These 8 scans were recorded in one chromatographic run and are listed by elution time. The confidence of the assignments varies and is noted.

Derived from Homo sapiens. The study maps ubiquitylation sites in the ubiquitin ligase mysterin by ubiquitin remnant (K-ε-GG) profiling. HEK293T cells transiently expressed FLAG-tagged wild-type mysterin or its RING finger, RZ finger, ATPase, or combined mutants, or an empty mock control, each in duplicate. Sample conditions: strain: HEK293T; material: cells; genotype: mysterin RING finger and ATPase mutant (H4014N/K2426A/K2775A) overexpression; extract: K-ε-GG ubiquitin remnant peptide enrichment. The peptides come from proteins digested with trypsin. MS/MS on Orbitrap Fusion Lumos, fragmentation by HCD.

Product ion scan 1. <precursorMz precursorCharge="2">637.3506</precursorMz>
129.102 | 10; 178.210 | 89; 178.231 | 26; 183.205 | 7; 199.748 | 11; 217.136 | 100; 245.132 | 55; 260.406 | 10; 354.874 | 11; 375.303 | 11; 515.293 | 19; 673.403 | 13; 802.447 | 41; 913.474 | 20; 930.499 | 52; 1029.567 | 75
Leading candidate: MIVQENK[+114.0429]GLK
Match confidence: 0.80
Could also be: MIVQENKGLK[+114.0429] (0.10)
Measured neutral mass: 1272.687 Da
Assignments for the leading candidate:
129.102,y(1)-H2O
217.136,a(2)
245.132,b(2)
515.293,y(8)++
673.403,y(5)
802.447,y(6)
913.474,y(7)-NH3
930.499,y(7)
1029.567,y(8)

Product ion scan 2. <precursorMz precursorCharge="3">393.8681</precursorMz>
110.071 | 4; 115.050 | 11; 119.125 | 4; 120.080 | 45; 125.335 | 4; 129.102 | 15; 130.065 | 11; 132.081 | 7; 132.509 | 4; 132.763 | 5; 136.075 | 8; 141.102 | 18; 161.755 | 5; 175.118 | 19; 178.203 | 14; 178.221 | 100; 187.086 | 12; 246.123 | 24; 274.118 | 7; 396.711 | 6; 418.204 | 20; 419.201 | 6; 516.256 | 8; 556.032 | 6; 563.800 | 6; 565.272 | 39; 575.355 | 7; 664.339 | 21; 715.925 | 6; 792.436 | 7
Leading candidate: SWK[+114.0429]VFNER
Match confidence: 0.99
Could also be: nothing close
Mods: a diglycine remnant of ubiquitin on K3
Molecular formula: C53H78N16O15
Precursor mass error: -0.7 ppm
Measured neutral mass: 1178.582 Da
Residues whose order the peaks leave open: S1-W2, N6-E7
Assignments:
120.080,imm. F
175.118,y(1)
246.123,a(2)
274.118,b(2)
418.204,y(3)
516.256,b(3)
565.272,y(4)
664.339,y(5)

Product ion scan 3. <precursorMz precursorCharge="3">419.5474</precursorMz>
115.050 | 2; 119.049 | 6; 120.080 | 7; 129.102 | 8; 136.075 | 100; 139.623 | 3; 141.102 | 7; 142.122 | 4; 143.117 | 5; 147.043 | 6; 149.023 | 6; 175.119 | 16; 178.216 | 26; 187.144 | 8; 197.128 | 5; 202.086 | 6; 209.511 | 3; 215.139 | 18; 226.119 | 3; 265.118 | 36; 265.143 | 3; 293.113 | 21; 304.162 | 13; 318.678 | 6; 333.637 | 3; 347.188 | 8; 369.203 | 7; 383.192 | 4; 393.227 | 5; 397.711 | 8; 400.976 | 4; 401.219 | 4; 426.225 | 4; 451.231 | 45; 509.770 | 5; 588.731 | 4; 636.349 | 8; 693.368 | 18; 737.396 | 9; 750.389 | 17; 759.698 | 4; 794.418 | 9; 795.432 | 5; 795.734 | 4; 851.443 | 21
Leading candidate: YELTGK[+114.0429]FER
Match confidence: 0.99
Could also be: nothing close
Mods: a diglycine remnant of ubiquitin on K6
Molecular formula: C56H85N15O18
Precursor mass error: +0.5 ppm
Measured neutral mass: 1255.620 Da
Residues whose order the peaks leave open: Y1-E2
Assignments:
120.080,imm. F
136.075,imm. Y
175.119,y(1)
187.144,LT-CO internal
197.128,LT-H2O internal
215.139,LT internal
226.119,y(3)++
265.118,a(2)
293.113,b(2)
304.162,y(2)
347.188,y(4)++
426.225,y(6)++
451.231,y(3)
693.368,y(4)
750.389,y(5)
851.443,y(6)

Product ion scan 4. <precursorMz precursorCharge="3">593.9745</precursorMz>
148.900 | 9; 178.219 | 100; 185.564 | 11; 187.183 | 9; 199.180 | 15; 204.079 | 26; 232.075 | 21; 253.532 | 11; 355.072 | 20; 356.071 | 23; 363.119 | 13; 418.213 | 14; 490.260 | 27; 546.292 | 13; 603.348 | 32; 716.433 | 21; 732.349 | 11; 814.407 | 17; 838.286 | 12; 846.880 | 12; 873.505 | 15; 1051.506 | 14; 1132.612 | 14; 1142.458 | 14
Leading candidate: C[+57.0215]AMTALSSK[+114.0429]LISQQK
Match confidence: 0.90
Could also be: nothing close
Mods: carbamidomethylation on C1 and a diglycine remnant of ubiquitin on K9
Molecular formula: C73H130N22O25S2
Precursor mass error: -0.1 ppm
Measured neutral mass: 1778.902 Da
Residues whose order the peaks leave open: C1-A2, T4-L6, S7-K9, S12-K15
Assignments:
204.079,a(2)
232.075,b(2)
363.119,b(3)
490.260,y(4)
603.348,y(5)
716.433,y(6)
1132.612,y(9)

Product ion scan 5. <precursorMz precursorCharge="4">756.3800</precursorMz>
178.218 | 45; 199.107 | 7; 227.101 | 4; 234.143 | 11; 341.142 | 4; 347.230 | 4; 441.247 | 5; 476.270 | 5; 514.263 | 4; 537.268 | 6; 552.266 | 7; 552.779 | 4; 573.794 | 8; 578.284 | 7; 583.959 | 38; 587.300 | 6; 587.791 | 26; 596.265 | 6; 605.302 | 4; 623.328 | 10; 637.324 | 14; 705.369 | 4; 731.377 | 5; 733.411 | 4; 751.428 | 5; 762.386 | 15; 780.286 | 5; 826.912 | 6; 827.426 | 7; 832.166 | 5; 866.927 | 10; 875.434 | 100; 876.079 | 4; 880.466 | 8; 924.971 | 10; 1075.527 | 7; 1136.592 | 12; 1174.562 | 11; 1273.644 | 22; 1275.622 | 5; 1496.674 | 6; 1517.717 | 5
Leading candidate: TPK[+114.0429]EKEEFAVPENSSVQQFKEEISK
Match confidence: 0.75
Could also be: TPKEK[+114.0429]EEFAVPENSSVQQFKEEISK (0.25)
Measured neutral mass: 3021.491 Da
Assignments for the leading candidate:
199.107,b(2)
227.101,PE internal
234.143,y(2)
347.230,y(3)
441.247,b(3)
476.270,y(4)
552.266,b(8)++
583.959,y(15)+++
587.300,y(5)-H2O
587.791,b(9)++
605.302,y(5)
637.324,b(10)++
705.369,y(12)++
733.411,y(6)
762.386,y(13)++
826.912,y(14)++
827.426,b(6)
866.927,y(15)-NH3++
875.434,y(15)++
880.466,y(7)
924.971,y(16)++
1136.592,y(9)
1174.562,b(9)
1273.644,b(10)

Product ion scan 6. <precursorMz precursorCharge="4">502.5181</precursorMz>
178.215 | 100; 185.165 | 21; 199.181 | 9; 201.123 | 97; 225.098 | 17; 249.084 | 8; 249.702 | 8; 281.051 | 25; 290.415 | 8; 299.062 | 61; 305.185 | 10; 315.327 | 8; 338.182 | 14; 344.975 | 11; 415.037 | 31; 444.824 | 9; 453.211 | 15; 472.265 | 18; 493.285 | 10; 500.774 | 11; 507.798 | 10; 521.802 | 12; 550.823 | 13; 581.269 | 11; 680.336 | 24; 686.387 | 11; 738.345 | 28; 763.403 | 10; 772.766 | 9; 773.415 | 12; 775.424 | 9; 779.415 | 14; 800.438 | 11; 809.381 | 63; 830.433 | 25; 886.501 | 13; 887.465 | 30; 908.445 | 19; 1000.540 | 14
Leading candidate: VTVTDFGLAKQKQENSK[+114.0429]
Match confidence: 0.40
Could also be: VTVTDFGLAKQK[+114.0429]QENSK (0.15); VTVTDFGLAK[+114.0429]QKQENSK (0.05); other (0.40)
Measured neutral mass: 2006.043 Da
Assignments for the leading candidate:
201.123,b(2)
773.415,b(14)++
830.433,b(15)++

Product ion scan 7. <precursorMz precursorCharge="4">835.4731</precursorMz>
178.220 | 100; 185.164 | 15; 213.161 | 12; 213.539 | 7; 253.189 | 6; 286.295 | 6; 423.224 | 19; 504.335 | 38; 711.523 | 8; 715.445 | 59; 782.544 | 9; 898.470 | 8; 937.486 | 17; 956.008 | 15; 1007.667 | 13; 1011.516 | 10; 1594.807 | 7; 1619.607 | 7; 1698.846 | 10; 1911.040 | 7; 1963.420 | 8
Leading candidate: LVAEK[+114.0429]MIWWANKDPLPPLDPQAIKPILK
Match confidence: 0.40
Could also be: LVAEKMIWWANK[+114.0429]DPLPPLDPQAIKPILK (0.20); other (0.40)
Measured neutral mass: 3337.863 Da
Assignments for the leading candidate:
185.164,a(2)
213.161,b(2)
423.224,DPLP internal
504.335,y(9)++
711.523,y(6)
715.445,y(13)++
782.544,y(7)
1007.667,y(9)

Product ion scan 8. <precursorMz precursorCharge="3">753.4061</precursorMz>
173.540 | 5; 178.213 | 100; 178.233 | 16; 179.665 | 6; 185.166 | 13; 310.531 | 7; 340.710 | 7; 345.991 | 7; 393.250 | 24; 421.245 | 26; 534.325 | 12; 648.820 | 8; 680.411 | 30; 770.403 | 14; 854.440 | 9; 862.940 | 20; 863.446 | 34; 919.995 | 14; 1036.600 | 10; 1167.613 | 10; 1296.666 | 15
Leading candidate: [-17.0265]-QPVILWK[+114.0429]EMDQLPVHSIK
Match confidence: 0.90
Could also be: nothing close
Mods: cyclisation to pyroglutamate on the N-terminus and a diglycine remnant of ubiquitin on K7
Molecular formula: C104H164N26O28S
Precursor mass error: +1.6 ppm
Measured neutral mass: 2257.196 Da
Residues whose order the peaks leave open: Q1-I4, W6-K7, M9-L12, P13-K18
Assignments:
340.710,y(6)++
393.250,a(4)
421.245,b(4)
534.325,b(5)
680.411,y(6)
854.440,y(13)-NH3++
862.940,y(13)++
863.446,y(13)++ isotope
1167.613,y(10)
1296.666,y(11)